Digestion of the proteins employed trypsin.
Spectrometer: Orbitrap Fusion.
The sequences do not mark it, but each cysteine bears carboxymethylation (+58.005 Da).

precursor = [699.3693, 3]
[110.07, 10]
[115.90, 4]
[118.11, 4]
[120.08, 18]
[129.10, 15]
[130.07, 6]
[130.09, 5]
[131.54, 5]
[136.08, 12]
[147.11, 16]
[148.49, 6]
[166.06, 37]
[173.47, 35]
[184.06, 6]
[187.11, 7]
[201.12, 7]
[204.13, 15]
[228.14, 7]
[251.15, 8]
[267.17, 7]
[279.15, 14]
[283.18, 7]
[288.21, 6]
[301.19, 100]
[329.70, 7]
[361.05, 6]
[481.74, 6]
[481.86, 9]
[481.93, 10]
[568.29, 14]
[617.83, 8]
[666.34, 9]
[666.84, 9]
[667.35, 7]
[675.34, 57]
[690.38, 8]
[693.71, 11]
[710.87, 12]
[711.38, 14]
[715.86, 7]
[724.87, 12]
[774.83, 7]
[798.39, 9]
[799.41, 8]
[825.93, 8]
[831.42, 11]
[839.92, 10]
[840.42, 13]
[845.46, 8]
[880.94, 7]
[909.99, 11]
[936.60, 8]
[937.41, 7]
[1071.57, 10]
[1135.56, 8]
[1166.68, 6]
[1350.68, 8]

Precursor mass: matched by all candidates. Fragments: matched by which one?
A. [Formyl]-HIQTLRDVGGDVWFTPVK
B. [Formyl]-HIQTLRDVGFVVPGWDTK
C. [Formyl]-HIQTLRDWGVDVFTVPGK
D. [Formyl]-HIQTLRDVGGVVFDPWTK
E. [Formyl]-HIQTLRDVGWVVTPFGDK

Answer: C ([Formyl]-HIQTLRDWGVDVFTVPGK). The b and y ions that match come to 4 for A, 4 for B, 13 for C, 4 for D and 6 for E.

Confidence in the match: 85%
Fragment ions: [(147.11, "y1"), (204.13, "y2"), (301.19, "y3"), (251.15, "y5^2+"), (845.46, "y15^2+"), (166.06, "b1"), (279.15, "b2"), (1135.56, "b9"), (568.29, "b9^2+"), (617.83, "b10^2+"), (675.34, "b11^2+"), (724.87, "b12^2+"), (798.39, "b13^2+"), (129.10, "y1-H2O"), (130.09, "y1-NH3"), (187.11, "y2-NH3"), (283.18, "y3-H2O"), (666.34, "b11-H2O^2+"), (715.86, "b12-H2O^2+"), (839.92, "b14-H2O^2+"), (840.42, "b14-NH3^2+"), (693.71, "precursor-NH3^3+"), (201.12, "int TV"), (110.07, "imm. H"), (120.08, "imm. F"), (666.84, "b11-H2O^2+ isotope")]